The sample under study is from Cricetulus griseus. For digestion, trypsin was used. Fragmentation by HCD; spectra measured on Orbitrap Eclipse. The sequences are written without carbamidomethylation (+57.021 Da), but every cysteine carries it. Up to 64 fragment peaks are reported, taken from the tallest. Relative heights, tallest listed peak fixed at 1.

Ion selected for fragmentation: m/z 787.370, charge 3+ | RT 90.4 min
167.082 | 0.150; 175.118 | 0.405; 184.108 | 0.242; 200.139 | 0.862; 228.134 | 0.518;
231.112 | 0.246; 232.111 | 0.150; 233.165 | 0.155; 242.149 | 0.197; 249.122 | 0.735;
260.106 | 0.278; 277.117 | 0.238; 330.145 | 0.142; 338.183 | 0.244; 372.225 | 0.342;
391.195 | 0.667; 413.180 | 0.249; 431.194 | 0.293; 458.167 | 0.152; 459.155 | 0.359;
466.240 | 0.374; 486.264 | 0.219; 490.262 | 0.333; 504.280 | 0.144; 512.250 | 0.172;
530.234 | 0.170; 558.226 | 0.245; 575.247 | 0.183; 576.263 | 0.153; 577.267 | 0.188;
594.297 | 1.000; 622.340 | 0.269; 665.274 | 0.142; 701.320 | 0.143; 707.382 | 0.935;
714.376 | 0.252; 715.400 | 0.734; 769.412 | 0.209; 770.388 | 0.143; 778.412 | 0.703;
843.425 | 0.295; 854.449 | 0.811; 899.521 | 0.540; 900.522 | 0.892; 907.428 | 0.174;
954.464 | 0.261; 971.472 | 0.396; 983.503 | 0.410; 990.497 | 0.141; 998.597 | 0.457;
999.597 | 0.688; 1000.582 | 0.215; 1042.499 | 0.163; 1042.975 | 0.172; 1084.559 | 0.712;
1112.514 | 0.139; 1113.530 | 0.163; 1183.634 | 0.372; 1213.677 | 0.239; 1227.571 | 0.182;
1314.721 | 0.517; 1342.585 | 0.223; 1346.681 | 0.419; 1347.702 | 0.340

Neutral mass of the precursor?
It comes to 2359.088 Da, via (m/z − 1.00728) × 3.

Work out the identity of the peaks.
175.118 → y1 +R
338.183 → y2 +Y
466.240 → y3 +Q
594.297 → y4 +Q
707.382 → y5 +L
854.449 → y6 +F
1227.571 → y9 +DEE
1342.585 → y10 +D
1042.499 → y17²⁺
277.117 → b2 +EF
577.267 → y4-NH3
330.145 → b3-H2O
431.194 → b4-H2O
249.122 → a2

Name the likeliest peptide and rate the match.
EFATVDKNLDDEEFLQQYR
Estimated confidence: almost certain
Competing matches: -
Probably mixed in: NIYVLQELDNPGAK, 2+, precursor 787.41. Ions: b2 228.134, y4 372.225, b3 391.195, y5 486.264, b4 490.262, y7 714.376, y9 971.472, y10 1084.559, y11 1183.634